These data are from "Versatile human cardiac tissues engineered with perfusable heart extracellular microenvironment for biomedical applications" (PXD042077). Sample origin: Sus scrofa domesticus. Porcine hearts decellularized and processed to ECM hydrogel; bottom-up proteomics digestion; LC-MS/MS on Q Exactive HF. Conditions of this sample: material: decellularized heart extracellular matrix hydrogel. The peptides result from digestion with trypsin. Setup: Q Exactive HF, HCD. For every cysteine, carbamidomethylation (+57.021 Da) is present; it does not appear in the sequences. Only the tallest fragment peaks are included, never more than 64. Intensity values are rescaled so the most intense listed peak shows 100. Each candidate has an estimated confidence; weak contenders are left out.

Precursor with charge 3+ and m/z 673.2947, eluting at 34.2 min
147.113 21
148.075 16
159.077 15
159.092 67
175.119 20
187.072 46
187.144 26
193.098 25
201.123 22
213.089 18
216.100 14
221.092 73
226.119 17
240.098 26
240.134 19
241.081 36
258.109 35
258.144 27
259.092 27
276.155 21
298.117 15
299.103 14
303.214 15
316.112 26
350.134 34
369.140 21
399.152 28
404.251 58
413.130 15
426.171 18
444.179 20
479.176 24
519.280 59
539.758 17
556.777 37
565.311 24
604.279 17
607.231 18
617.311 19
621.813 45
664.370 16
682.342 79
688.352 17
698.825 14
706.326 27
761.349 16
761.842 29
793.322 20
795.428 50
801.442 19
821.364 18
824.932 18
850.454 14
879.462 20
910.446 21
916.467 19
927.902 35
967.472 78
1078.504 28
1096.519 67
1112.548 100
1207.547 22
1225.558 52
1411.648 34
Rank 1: YGQ[+0.9840]EQWEEGDLYDKEK [0.98]
Molecular formula: C89H124N20O34 | Monoisotopic mass: 2016.8589 Da | Mass error: +1.7 ppm | Share of listed intensity explained: 64% | Cleavages seen: 15 of 15 | Neutral mass: 2016.862 Da | Order taken from the database: none
Peaks accounted for: {"147.113": "y1", "276.155": "y2", "404.251": "y3", "519.280": "y4", "682.342": "y5", "795.428": "y6", "910.446": "y7", "967.472": "y8", "1096.519": "y9", "1225.558": "y10", "1411.648": "y11", "706.326": "y11²⁺", "927.902": "y15²⁺", "221.092": "b2", "350.134": "b3", "479.176": "b4", "607.231": "b5", "793.322": "b6", "258.144": "y2-H2O", "1078.504": "y9-H2O", "539.758": "y9-H2O²⁺", "1207.547": "y10-H2O", "604.279": "y10-H2O²⁺", "761.349": "y12-H2O²⁺", "761.842": "y12-NH3²⁺", "193.098": "a2", "159.077": "int GQ[+0.9840]-CO", "187.072": "int GQ[+0.9840]", "240.098": "int EQ-H2O", "241.081": "int Q[+0.9840]E-H2O", "258.109": "int EQ", "259.092": "int Q[+0.9840]E", "316.112": "int GQ[+0.9840]E", "159.092": "immonium W"}